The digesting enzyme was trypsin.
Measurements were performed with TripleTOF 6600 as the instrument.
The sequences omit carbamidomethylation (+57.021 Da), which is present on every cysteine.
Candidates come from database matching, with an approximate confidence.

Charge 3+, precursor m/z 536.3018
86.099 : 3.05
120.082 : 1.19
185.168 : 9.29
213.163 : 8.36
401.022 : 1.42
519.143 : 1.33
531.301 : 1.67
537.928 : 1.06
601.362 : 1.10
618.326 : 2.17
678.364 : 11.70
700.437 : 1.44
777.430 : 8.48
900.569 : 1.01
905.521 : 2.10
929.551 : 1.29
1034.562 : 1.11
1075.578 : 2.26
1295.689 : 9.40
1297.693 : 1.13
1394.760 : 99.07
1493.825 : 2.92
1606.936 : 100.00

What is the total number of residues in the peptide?
The peptide has 14 residues.

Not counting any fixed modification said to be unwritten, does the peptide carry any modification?
No, there is none to report.

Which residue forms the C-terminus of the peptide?
Arginine (R)

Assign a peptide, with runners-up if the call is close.
LVVGGFEKVFEINR
Confidence in the match: 99%
Not ruled out: none in contention

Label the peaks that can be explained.
531.301 y4, 678.364 y5, 777.430 y6, 905.521 y7, 1034.562 y8, 1295.689 y11, 1394.760 y12, 1493.825 y13, 213.163 b2, 929.551 b9, 185.168 a2, 86.099 immonium L/I, 120.082 immonium F

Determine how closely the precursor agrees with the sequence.
Calc. m/z 536.3032, error -2.7 ppm.

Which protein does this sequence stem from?
Lysine--tRNA ligase (lysS, Q3KHF3), residues 241 to 254.

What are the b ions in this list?
b2 and b9.

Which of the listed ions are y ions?
y4, y5, y6, y7, y8, y11, y12 and y13.